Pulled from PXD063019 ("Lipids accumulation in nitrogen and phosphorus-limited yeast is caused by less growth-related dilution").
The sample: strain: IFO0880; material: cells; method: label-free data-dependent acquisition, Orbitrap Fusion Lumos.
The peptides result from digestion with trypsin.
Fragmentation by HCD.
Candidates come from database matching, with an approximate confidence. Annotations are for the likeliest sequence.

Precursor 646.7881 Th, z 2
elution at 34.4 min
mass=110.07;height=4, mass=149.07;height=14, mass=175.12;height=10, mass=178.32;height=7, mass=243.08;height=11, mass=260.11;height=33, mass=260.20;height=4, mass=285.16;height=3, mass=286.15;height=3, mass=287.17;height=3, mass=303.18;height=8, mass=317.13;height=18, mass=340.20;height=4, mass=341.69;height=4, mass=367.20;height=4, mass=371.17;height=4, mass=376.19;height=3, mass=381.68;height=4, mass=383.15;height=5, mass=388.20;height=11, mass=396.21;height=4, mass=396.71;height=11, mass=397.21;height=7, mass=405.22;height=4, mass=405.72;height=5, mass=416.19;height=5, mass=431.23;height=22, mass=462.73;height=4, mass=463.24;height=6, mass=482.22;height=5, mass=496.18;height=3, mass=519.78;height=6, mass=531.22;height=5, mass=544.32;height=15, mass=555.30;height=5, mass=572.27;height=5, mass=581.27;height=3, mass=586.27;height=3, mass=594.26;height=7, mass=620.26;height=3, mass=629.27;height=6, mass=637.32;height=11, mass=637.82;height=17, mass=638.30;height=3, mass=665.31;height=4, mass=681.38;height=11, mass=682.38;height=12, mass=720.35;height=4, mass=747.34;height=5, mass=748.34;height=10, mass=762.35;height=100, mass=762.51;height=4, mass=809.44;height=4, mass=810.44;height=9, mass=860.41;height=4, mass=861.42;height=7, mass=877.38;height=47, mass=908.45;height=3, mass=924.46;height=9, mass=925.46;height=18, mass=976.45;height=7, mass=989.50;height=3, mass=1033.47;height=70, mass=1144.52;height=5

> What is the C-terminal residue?
Arginine (R).

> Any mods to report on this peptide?
Nope.

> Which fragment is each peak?
y1 175.12 | y3 376.19 | y5 594.26 | y6 665.31 | y7 762.35 | y7++ 381.68 | y8 877.38 | y9 976.45 | y10 1033.47 | y11++ 581.27 | b2 260.11 | b3 317.13 | b4 416.19 | b5 531.22 | y11-H2O++ 572.27 | b2-NH3 243.08 | a4 388.20 | int(QGV) 285.16

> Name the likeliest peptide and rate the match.
MQGVDPASMNSR
Match probability: 99%

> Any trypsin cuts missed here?
None present.